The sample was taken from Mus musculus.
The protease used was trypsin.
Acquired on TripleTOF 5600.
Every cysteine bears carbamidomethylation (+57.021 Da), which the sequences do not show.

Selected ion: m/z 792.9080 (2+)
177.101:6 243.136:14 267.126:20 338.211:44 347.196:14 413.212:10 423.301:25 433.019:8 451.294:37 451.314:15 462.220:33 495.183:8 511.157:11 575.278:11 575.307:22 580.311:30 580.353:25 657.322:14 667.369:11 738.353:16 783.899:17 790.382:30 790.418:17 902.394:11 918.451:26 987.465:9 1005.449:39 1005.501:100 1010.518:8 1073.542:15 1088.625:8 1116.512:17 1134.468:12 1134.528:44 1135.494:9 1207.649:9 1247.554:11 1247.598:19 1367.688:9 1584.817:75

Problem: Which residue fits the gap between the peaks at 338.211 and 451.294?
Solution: Between the peaks lies a gap of 113.083, matching leucine or isoleucine (L/I), for which the residue mass is 113.084.

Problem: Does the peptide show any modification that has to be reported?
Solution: Affirmative: cyclisation to pyroglutamate on the N-terminus.

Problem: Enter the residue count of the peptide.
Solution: The peptide has 14 residues.

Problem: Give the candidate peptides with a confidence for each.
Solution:
1) [Gln->pyro-Glu]-QLLLESQSQLDEAK [almost certain, 99%]

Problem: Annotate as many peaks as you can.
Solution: y9 (1005.501); precursor (1584.817); b3 (338.211); y10 (1134.528); b4 (451.294); y4 (462.220); y7 (790.382); y8 (918.451); a4 (423.301); y5 (575.307); y11 (1247.598); y10-H2O (1116.512); precursor-H2O^2 (783.899); internal-LE (243.136); y3 (347.196); b6 (667.369); y9-H2O (987.465); b12 (1367.688); b9 (1010.518)

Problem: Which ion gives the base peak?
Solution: The annotation at m/z 1005.501 is y9, which stands for the last 9 residues (SQSQLDEAK), charge 1+.

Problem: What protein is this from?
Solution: Ribosome-binding protein 1 (Rrbp1, Q99PL5), residues 1427 to 1440.